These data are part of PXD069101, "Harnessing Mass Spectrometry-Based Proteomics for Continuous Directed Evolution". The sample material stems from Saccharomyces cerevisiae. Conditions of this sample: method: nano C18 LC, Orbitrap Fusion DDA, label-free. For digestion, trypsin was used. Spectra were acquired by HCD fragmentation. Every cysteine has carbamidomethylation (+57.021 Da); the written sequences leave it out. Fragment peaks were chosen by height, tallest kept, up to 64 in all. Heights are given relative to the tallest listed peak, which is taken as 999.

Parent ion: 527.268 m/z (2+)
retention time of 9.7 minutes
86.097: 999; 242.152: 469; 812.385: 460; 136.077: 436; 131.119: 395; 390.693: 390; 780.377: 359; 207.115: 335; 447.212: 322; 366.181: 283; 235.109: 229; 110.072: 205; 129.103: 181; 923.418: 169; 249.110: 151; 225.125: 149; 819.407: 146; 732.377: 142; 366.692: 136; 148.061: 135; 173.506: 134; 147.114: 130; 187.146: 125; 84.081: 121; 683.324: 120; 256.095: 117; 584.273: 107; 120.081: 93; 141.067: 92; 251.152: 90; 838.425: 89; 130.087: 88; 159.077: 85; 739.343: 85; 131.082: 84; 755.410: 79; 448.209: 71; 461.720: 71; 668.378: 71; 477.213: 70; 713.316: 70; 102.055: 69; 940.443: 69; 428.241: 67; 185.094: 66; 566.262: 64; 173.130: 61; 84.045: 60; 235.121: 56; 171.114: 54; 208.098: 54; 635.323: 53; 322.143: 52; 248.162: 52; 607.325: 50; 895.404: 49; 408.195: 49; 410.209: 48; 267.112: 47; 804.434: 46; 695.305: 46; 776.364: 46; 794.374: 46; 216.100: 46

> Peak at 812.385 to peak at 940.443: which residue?
Difference 128.058, in line with glutamine (Q) (residue mass 128.059).

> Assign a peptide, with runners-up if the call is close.
* LQVEHPTTE, probability 99%

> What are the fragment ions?
84.045: Imm-E-H2O, 86.097: Imm-L/I, 102.055: Imm-E, 110.072: Imm-H, 148.061: y1, 225.125: b2-NH3, 242.152: b2, 249.110: y2, 366.181: VEH internal, 447.212: y4, 461.720: y8-H2O++, 566.262: y5-H2O, 584.273: y5, 607.325: b5, 695.305: y6-H2O, 713.316: y6, 794.374: y7-H2O, 812.385: y7, 923.418: y8-NH3, 940.443: y8

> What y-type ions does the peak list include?
y1, y2, y4, y5, y6, y7 and y8.